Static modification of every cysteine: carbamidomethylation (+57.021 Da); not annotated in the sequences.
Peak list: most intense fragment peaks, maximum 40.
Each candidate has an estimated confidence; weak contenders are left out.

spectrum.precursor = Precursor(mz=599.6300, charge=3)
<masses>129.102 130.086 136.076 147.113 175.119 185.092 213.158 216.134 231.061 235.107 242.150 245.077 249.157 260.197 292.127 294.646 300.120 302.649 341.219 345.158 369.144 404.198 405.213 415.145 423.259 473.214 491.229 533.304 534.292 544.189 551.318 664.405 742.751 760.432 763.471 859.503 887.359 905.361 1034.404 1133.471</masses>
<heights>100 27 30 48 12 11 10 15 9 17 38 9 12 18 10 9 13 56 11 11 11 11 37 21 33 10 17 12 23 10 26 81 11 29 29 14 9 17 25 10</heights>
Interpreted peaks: y(1) = 147.113; y(2) = 260.197; y(3) = 423.259; y(4) = 551.318; y(5) = 664.405; y(6) = 763.471; b(2) = 216.134; b(4) = 404.198; b(5) = 491.229; b(6) 2+ = 294.646; b(9) = 905.361; b(10) = 1034.404; b(11) = 1133.471; y(1)-H2O = 129.102; y(1)-NH3 = 130.086; y(4)-NH3 = 534.292; b(5)-H2O = 473.214; b(9)-H2O = 887.359; int. SP = 185.092; int. VL = 213.158; int. DD = 231.061; int. LQ = 242.150; int. DE = 245.077; int. QY = 292.127; int. PSD = 300.120; int. VLQ = 341.219; int. LQY = 405.213; int. PSDD = 415.145; int. PSDDE = 544.189; Y immonium = 136.076
Likeliest peptide: SKGMSPSDDEVLQYIK
Est. probability: 99%
Modifications: none | Formula: C77H125N19O28S | Theoretical neutral mass: 1795.8662 Da | Error: +1.1 ppm | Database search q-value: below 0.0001 | Protein: Citrate synthase (EmuJ_001028500, A0A068YK77) | Residues: 319-334 | Observed mass: 1795.868 Da

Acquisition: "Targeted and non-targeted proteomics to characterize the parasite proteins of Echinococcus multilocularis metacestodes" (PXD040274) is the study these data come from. Sampled organism(s): Echinococcus multilocularis. Sample conditions: material: metacestode vesicle tissue; method: nanoLC C18, Q Exactive, data-dependent label-free. Protein digestion was performed with trypsin. The technique used to fragment the peptides was HCD.